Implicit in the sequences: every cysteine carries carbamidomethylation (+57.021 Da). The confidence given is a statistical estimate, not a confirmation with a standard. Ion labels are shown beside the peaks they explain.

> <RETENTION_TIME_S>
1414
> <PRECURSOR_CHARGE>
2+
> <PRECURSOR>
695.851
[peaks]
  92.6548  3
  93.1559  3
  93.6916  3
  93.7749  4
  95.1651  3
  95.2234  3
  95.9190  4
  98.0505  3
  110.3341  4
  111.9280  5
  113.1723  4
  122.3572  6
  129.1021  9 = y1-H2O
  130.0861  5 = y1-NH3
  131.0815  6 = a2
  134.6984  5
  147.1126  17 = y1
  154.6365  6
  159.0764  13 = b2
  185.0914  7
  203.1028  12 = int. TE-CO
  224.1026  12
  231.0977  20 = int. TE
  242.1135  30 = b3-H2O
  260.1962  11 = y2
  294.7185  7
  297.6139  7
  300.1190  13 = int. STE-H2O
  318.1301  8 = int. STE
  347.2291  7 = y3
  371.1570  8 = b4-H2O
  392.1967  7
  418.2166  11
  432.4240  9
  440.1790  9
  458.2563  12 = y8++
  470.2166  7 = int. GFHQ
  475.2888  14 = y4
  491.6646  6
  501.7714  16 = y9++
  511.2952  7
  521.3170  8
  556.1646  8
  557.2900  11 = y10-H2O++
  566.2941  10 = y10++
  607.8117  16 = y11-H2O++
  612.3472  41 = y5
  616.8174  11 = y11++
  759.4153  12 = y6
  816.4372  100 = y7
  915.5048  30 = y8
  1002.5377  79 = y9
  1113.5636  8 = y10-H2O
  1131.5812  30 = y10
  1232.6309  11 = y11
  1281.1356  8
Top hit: ASTESVGFHQSLK [firm]
Modified residues: none
Formula: C60H95N17O21
Monoisotopic mass: 1389.6888 Da
Explained intensity: 78%
Stretches of unproven order: A1-S2

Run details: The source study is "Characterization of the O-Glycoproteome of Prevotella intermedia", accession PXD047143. Sampled organism(s): Prevotella intermedia ATCC 25611 = DSM 20706. Digestion protease: trypsin. Run on Orbitrap Fusion Lumos.